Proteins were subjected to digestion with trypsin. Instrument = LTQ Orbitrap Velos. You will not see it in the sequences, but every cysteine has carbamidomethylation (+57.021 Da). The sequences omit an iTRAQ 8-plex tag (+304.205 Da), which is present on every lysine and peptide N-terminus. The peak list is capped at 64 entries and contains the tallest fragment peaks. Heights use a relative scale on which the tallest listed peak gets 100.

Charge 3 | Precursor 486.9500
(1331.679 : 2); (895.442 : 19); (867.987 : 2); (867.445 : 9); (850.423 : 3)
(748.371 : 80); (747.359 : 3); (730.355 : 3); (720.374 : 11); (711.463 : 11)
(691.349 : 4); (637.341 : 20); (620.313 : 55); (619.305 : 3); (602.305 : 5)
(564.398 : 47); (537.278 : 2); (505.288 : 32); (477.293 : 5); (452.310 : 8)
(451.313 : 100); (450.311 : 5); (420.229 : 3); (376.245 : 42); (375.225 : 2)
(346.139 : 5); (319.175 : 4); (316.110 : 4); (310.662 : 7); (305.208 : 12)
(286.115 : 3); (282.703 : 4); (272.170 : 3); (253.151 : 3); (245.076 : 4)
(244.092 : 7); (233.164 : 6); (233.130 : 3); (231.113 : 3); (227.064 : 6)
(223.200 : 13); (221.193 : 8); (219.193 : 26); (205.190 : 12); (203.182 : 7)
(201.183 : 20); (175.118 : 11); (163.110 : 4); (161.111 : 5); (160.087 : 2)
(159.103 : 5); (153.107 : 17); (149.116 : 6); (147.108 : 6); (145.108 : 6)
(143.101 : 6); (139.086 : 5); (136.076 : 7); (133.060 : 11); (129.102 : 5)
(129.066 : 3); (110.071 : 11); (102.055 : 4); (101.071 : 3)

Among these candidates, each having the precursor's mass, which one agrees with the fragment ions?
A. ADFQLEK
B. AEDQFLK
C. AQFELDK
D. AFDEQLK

B: AEDQFLK. Match counts for b and y ions: 2 for A, 9 for B, 2 for C and 5 for D.

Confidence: 99%
What each peak is:
  451.313 y1
  748.371 b4
  620.313 b3
  564.398 y2
  376.245 b1
  505.288 b2
  895.442 b5
  305.208 whole tag
  711.463 y3
  720.374 a4
  867.445 a5
  244.092 int(DQ)
  227.064 int(ED-H2O)
  477.293 a2
  602.305 b3-H2O
  102.055 Imm-E
  245.076 int(ED)
  282.703 y2(2+)
  101.071 Imm-Q
  730.355 b4-H2O